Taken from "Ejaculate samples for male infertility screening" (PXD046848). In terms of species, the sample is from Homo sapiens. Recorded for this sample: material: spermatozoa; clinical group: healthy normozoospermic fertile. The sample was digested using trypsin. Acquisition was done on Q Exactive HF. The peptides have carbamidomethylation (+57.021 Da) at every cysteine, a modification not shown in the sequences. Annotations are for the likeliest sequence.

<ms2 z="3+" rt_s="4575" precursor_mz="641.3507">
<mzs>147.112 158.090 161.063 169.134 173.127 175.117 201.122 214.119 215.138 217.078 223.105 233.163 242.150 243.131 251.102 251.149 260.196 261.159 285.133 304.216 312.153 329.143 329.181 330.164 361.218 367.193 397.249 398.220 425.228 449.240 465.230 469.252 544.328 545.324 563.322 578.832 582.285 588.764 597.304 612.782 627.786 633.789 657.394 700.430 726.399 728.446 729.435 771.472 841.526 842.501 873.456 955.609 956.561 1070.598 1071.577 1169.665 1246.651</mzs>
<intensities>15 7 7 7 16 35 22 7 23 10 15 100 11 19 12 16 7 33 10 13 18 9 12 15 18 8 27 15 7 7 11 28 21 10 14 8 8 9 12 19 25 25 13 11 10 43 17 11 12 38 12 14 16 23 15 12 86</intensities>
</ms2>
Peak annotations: y1+ 147.112; y2+ 260.196; y3+ 397.249; y4+ 544.328; y6+ 728.446; y7+ 841.526; y8+ 956.561; y9+ 1070.598; y10+ 1169.665; b2+ 261.159; a2+ 233.163; LES-H2O internal 312.153; VND internal 329.143; LES internal 330.164; LFH internal 398.220; ALFH internal 469.252
Proposed peptide: FILESYVNDIALFHLK
Match confidence: firm
Modifications: none | Formula: C93H140N20O24 | Calculated monoisotopic mass: 1921.0349 Da | Intensity explained: 38% | Bond coverage: 10 of 15 | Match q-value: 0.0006 | Protein's organism: Homo sapiens | Neutral mass: 1921.030 Da | Peptide ends: one end was not made by the enzyme | Order not fixed by the main ion series: F1-I2, L3-Y6, A11-L12